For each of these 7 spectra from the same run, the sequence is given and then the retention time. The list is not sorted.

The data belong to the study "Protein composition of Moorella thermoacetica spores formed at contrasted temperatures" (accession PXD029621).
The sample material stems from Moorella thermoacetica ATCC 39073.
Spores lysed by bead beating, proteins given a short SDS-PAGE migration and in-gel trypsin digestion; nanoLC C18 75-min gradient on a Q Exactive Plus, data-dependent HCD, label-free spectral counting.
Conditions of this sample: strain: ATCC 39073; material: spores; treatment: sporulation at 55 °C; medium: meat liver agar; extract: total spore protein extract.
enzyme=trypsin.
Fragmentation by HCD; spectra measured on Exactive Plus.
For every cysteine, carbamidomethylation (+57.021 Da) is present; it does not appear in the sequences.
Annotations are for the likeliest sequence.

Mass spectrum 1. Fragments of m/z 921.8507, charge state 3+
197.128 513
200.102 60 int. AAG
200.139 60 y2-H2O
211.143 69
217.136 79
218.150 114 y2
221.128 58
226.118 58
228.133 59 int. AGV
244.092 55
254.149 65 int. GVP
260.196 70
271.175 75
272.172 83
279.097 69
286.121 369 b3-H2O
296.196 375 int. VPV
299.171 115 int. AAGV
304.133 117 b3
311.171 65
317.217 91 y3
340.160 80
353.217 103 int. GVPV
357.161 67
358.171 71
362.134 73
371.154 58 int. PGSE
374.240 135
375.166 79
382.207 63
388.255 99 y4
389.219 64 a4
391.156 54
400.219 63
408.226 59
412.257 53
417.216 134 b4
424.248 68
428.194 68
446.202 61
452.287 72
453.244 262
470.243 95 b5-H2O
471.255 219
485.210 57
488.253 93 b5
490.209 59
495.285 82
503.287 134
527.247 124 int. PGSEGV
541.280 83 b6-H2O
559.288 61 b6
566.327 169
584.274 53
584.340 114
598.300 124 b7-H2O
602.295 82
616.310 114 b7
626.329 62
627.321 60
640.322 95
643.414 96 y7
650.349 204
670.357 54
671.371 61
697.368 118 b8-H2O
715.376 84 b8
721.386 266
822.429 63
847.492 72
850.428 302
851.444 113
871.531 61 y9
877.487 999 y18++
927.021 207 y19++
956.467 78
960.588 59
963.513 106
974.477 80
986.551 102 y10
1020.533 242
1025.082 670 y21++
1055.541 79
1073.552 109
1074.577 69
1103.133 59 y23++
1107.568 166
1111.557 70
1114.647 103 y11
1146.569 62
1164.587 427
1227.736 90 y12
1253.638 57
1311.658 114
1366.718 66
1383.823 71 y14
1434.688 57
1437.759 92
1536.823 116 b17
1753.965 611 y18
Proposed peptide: ATMIAAGVPVVPGSEGVIKDLDAALAVAK - 0.99
Eluted at 83.4 min

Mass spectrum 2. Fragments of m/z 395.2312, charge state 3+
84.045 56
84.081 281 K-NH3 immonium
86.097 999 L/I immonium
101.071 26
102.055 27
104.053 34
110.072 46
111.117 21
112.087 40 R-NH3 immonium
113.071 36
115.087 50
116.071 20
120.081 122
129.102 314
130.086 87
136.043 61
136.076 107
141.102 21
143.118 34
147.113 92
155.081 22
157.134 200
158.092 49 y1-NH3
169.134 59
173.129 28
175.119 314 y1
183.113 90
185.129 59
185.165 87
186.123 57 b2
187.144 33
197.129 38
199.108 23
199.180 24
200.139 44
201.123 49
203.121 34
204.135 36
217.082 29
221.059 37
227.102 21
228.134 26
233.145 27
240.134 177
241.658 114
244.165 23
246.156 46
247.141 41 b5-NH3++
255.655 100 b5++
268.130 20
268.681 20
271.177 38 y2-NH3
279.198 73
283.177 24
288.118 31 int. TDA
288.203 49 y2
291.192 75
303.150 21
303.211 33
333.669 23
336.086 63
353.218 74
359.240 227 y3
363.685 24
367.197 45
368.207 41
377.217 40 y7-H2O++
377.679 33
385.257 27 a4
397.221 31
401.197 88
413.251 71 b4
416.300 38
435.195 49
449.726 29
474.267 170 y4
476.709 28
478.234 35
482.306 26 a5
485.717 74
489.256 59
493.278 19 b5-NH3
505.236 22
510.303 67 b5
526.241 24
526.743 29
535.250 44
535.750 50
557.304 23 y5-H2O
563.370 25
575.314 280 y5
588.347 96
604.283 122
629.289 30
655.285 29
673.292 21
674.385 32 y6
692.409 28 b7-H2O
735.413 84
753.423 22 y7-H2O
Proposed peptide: GKNLPVTDALR - 0.99
Eluted at 32.6 min

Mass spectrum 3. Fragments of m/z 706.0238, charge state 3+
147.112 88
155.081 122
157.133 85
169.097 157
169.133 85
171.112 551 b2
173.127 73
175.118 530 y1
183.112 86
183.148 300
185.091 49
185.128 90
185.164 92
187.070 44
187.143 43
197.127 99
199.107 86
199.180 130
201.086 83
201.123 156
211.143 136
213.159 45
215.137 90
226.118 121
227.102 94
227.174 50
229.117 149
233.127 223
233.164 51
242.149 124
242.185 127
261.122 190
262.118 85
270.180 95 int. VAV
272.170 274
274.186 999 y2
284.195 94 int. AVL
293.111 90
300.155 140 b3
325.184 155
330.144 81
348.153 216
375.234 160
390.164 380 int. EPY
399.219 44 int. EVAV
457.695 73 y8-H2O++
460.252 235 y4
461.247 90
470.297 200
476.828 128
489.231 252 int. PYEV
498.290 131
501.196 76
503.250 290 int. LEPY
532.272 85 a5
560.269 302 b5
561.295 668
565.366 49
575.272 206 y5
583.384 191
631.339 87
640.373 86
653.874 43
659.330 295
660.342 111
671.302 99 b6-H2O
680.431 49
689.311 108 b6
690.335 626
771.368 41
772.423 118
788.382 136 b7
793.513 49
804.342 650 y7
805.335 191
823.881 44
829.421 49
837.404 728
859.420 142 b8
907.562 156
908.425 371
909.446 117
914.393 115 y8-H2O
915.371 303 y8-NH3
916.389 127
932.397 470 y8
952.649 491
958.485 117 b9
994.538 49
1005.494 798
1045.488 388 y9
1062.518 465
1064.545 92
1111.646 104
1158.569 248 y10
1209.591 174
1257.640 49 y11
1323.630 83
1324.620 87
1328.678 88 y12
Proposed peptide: GLEPYEVAVLLQNDDADVR - 0.99
Probably mixed in: IKLDLPINFGPAFEGESIR [z=3] - 242.185 (b2) | 375.234 (y3) | 470.297 (b4) | 561.295 (y5) | 680.431 (b6) | 690.335 (y6) | 793.513 (b7) | 837.404 (y7) | 907.562 (b8) | 1005.494 (y9) | 1062.518 (y10) | 1111.646 (b10) | 1209.591 (y11) | 1323.630 (y12)
Eluted at 74.5 min

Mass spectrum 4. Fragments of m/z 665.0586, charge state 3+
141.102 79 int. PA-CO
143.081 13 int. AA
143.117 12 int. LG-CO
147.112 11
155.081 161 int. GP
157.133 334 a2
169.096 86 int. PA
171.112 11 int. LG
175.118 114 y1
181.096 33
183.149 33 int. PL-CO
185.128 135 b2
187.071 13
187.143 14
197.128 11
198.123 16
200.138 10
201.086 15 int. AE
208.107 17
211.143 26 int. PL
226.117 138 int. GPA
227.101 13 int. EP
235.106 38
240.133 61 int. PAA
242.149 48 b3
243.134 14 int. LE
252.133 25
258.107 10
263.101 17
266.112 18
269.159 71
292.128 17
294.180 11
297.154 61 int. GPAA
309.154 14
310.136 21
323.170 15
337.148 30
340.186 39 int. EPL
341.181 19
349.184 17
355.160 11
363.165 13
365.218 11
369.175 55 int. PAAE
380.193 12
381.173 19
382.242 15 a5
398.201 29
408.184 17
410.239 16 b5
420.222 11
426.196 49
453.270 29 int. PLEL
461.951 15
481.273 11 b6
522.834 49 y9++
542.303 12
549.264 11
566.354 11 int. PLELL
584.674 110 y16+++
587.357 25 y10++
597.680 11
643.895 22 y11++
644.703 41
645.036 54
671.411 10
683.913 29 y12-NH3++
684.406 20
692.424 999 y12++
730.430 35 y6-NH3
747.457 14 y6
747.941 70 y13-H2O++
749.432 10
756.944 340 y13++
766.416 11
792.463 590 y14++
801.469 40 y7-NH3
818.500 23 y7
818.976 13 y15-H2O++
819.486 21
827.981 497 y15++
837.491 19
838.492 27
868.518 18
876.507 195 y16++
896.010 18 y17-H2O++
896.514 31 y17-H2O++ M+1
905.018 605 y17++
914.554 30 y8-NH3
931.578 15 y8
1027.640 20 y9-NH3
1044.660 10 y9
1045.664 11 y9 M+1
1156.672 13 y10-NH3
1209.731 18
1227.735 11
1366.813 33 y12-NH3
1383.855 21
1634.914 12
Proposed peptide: ALGPAAEPLELLAGFVLRR - 0.99
Eluted at 83.6 min

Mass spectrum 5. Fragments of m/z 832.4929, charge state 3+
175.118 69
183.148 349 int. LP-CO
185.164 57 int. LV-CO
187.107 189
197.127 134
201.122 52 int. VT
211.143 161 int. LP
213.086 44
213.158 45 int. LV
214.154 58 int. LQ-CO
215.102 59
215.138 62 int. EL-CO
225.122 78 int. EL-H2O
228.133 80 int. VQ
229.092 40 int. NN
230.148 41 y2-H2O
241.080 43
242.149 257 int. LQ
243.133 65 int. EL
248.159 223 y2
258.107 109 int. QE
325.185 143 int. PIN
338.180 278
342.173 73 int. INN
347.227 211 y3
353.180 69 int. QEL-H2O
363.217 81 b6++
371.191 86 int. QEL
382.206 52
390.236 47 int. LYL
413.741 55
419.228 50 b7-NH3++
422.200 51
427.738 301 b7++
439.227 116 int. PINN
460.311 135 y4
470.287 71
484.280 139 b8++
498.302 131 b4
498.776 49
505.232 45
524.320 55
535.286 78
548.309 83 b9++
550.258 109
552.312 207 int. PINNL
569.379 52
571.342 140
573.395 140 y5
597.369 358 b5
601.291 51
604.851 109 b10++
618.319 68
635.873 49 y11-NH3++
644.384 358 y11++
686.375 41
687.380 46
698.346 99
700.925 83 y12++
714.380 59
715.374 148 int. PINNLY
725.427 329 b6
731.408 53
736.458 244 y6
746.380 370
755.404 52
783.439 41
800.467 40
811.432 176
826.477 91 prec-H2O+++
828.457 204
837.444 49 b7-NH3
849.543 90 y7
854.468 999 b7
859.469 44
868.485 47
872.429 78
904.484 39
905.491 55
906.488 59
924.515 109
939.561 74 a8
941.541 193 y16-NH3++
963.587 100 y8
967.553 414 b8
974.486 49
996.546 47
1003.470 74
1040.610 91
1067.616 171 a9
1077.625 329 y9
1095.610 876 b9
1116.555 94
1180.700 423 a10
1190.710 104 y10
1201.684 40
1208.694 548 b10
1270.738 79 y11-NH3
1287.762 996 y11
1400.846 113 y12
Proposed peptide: VRELVQELQLPINNLYLIVTK - 0.99
Eluted at 83.3 min

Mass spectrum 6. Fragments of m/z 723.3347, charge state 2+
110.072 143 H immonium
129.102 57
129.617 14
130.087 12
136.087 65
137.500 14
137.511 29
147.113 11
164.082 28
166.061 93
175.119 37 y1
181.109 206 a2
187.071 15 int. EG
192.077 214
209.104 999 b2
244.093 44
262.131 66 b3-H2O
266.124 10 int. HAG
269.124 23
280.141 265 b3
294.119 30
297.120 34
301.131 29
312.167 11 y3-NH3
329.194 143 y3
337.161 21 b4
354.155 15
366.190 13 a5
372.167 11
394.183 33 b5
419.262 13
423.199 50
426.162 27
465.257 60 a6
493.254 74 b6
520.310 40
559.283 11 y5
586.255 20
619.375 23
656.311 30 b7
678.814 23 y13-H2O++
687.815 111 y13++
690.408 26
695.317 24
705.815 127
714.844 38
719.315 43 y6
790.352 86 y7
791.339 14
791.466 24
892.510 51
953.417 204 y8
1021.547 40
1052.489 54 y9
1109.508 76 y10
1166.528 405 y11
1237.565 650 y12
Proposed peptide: AHAGGVYACTEGPR - 0.99
Eluted at 20.3 min

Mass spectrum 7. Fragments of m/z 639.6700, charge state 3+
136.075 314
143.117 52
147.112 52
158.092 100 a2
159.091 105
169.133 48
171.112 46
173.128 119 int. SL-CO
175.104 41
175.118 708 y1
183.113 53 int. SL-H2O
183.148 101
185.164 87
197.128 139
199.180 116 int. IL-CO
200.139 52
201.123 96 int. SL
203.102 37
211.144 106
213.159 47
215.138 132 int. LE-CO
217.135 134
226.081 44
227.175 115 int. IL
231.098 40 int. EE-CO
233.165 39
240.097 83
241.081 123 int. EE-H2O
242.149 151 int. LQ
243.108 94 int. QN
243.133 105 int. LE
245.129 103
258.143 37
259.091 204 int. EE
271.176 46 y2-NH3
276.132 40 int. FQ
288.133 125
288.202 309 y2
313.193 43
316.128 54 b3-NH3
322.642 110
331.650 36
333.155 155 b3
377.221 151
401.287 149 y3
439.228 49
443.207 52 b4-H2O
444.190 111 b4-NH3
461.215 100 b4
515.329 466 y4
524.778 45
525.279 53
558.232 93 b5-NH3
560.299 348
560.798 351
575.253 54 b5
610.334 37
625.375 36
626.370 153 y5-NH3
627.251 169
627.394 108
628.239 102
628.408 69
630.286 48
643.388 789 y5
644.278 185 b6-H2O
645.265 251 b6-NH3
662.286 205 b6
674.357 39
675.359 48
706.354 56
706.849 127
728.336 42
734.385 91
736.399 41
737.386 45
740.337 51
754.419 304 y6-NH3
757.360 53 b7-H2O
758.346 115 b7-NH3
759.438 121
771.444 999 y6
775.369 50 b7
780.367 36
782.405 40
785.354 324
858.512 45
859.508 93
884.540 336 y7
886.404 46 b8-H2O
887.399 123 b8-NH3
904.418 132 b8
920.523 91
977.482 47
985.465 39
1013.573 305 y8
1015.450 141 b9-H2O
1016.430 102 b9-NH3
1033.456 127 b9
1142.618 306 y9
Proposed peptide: QGFQNSLEELQQNILR - 0.90
Eluted at 73.0 min